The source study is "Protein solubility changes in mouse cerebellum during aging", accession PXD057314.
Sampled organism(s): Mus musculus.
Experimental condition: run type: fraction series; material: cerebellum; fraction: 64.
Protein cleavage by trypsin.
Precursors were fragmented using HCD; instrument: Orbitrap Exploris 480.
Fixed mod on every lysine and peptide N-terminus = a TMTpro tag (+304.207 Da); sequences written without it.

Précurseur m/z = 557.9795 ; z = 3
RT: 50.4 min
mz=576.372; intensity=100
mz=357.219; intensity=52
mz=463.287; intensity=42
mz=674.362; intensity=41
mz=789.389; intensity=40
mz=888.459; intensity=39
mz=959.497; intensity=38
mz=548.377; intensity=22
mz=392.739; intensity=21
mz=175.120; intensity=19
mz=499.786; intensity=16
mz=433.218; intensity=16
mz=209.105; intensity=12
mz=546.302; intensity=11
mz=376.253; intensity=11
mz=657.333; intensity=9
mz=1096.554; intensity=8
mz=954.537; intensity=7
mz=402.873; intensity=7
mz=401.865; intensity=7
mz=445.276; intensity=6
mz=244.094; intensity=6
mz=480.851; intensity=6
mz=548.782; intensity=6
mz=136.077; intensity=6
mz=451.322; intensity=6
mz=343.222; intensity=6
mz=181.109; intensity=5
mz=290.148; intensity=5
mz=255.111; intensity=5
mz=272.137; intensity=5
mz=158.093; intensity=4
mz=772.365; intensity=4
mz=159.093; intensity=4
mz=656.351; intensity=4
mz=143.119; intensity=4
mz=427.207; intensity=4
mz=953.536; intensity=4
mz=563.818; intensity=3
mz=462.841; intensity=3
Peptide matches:
1. ASIHAVDQLGSNR 0.99
Modified residues: only the fixed ones
Cleavages seen: 10 of 12
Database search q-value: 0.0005
Source protein: Ankyrin repeat domain-containing protein 26 (Ankrd26, Q811D2)
Location: 204-216
Organism: Mus musculus
Residues whose order the peaks leave open: G10-N12
Matched peaks:
mz,ion
576.372,b3+
357.219,b4++
463.287,b2+
674.362,y6+
789.389,y7+
888.459,y8+
959.497,y9+
548.377,a3+
392.739,b5++
175.120,y1+
499.786,b7++
433.218,y4+
209.105,internal HA
546.302,y5+
376.253,b1+
657.333,y6-NH3+
1096.554,y10+
445.276,b2-H2O+
244.094,internal DQ
548.782,y10++
181.109,internal HA-CO
272.137,y2-NH3+
158.093,y1-NH3+
772.365,y7-NH3+
656.351,y6-H2O+
563.818,b8++